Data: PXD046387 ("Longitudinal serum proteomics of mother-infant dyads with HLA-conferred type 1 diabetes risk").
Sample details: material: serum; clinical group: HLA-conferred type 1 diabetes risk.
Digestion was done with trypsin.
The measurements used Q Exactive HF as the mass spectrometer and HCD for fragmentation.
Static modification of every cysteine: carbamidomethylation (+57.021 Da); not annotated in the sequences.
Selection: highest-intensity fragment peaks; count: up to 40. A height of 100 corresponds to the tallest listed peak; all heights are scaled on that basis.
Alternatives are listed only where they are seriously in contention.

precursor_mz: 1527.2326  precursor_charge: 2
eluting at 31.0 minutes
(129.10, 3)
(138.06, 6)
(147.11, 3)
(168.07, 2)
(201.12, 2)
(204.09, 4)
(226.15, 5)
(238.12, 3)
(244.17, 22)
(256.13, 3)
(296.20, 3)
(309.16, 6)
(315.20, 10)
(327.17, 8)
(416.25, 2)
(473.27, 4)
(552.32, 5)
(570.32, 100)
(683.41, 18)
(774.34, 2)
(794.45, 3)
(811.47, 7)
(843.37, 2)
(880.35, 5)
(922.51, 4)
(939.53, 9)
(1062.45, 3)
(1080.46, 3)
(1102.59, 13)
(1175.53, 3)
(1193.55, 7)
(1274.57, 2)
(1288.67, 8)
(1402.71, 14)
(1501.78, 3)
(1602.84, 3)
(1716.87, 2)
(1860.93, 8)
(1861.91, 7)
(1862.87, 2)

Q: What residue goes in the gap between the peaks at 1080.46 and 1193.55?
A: The gap is 113.09, which matches leucine or isoleucine (L/I), residue mass 113.08.

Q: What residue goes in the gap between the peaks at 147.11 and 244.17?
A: Taking the difference yields 97.06, in agreement with proline (P), residue mass 97.05.

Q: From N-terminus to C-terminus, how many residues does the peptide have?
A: It contains 29 residues.

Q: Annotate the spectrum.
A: 570.32 is y(6), 244.17 is y(2), 683.41 is y(7), 1402.71 is y(12), 1102.59 is y(10), 315.20 is y(3), 939.53 is y(9), 327.17 is int(PGTA), 1860.93 is y(17), 1288.67 is y(11), 1193.55 is b(12), 811.47 is y(8), 552.32 is y(6)-H2O, 226.15 is y(2)-H2O, 473.27 is y(5), 1501.78 is y(13), 1602.84 is y(14), 1080.46 is b(11), 256.13 is int(PGT), 238.12 is int(PGT-H2O), 1062.45 is b(11)-H2O, 147.11 is y(1), 1175.53 is b(12)-H2O, 129.10 is y(1)-H2O, 296.20 is b(3)-H2O, 1716.87 is y(15), 201.12 is b(2), 416.25 is y(4), 774.34 is b(8)-H2O

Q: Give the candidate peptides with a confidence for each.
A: VTISCSGSSSNIGSNTVNWYQQLPGTAPK, 99%

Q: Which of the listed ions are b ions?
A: b2, b11 and b12.

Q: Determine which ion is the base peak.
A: The m/z 570.32 peak is y(6), meaning the last 6 residues (PGTAPK), charge 1+.